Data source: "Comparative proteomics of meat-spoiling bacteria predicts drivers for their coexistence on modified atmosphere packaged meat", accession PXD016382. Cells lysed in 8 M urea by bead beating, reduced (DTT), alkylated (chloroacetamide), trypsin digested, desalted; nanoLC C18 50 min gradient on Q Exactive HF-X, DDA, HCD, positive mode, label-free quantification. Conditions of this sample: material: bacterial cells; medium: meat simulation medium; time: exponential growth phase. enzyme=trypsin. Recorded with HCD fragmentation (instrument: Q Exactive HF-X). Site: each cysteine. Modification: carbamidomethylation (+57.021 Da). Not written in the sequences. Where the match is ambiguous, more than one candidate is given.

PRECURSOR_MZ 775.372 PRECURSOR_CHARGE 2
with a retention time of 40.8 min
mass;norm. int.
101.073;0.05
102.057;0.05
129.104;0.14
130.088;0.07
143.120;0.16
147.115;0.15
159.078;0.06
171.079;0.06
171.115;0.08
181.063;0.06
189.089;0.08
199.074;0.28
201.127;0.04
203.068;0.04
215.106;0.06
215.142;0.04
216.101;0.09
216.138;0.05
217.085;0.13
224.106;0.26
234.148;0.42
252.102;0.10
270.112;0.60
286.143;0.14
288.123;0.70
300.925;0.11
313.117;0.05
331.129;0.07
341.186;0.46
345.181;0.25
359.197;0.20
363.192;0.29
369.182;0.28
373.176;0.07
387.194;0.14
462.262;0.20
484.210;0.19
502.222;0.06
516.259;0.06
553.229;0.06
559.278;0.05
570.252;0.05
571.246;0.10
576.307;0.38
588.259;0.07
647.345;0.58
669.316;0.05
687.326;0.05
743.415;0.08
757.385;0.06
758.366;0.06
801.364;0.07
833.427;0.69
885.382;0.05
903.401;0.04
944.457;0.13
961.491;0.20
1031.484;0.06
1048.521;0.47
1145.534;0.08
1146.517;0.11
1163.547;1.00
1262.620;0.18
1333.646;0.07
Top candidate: ESAVDSQWANVESK (0.99)
PTMs: none
Bonds covered: 12 of 13
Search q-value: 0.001
Protein: LemA family protein (RAK27_04945, A0AAW9JR53)
Cleavage: one end was not made by the enzyme
Matched peaks: 1163.55 = y10; 288.12 = b3; 833.43 = y7; 270.11 = b3-H2O; 647.35 = y6; 1048.52 = y9; 234.15 = y2; 576.31 = y5; 363.19 = y3; 199.07 = b2-H2O; 369.18 = b4-H2O; 345.18 = y3-H2O; 359.20 = a4; 462.26 = y4; 961.49 = y8; 484.21 = b5-H2O; 1262.62 = y11; 143.12 = int AV-CO; 147.12 = y1; 387.19 = b4; 286.14 = int AVD; 129.10 = y1-H2O; 217.09 = b2; 944.46 = y8-NH3; 1146.52 = y10-NH3; 571.25 = b6-H2O; 216.10 = int SQ; 189.09 = a2; 1145.53 = y10-H2O; 171.12 = int AV; 1333.65 = y12; 331.13 = int DSQ; 373.18 = int SAVD; 130.09 = y1-NH3; 215.11 = int VD; 1031.48 = y9-NH3; 159.08 = int SA; 502.22 = b5; 102.06 = a1; 101.07 = immonium Q; 216.14 = y2-H2O; 559.28 = y5-NH3; 313.12 = int DSQ-H2O; 885.38 = b8-H2O; 203.07 = int DS; 903.40 = b8